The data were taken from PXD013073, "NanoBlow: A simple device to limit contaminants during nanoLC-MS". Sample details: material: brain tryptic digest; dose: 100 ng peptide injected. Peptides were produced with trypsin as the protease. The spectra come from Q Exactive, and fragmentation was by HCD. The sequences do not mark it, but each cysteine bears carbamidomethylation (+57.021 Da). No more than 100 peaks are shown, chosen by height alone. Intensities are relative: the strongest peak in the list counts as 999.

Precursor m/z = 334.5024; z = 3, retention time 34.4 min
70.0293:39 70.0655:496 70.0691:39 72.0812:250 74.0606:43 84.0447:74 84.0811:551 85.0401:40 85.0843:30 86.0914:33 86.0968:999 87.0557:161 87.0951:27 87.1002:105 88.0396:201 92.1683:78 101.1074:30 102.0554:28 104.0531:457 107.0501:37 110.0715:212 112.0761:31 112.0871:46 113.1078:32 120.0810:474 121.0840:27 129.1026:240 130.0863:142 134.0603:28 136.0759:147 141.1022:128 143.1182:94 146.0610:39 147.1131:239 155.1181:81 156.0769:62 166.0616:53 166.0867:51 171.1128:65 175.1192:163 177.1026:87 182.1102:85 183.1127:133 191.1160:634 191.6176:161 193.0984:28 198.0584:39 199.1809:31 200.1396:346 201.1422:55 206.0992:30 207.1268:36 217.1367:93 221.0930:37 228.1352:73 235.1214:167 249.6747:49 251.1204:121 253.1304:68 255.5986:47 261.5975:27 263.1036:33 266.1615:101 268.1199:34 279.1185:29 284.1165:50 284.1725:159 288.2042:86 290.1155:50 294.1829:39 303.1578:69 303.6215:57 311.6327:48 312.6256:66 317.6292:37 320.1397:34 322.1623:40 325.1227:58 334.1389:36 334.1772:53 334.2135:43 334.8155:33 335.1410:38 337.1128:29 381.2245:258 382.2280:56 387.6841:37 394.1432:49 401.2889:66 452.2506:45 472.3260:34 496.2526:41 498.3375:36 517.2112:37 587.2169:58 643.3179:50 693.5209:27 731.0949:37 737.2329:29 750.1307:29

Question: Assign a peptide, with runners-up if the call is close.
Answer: NIMFDPHK
Confidence: 99%

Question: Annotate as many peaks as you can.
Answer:
y_1	147.1131
y_1²⁺	74.0606
y_2	284.1725
y_3	381.2245
y_3²⁺	191.1160
y_4	496.2526
y_5	643.3179
y_5²⁺	322.1623
y_6²⁺	387.6841
b_2	228.1352
y_1-H2O	129.1026
y_1-NH3	130.0863
y_2-H2O	266.1615
a_1	87.0557
a_2	200.1396
internal-PH	235.1214
internal-MF-CO	251.1204
internal-FD	263.1036
internal-MF	279.1185
internal-MFD	394.1432
imm(P)	70.0655
imm(K-NH3)	84.0811
imm(L/I)	86.0968
imm(D)	88.0396
imm(K)	101.1074
imm(M)	104.0531
imm(H)	110.0715
imm(F)	120.0810
imm(K-NH3) isotope	85.0843
imm(L/I) isotope	87.1002
imm(F) isotope	121.0840
y_3²⁺ isotope	191.6176
a_2 isotope	201.1422
y_3 isotope	382.2280

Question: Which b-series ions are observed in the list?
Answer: b2.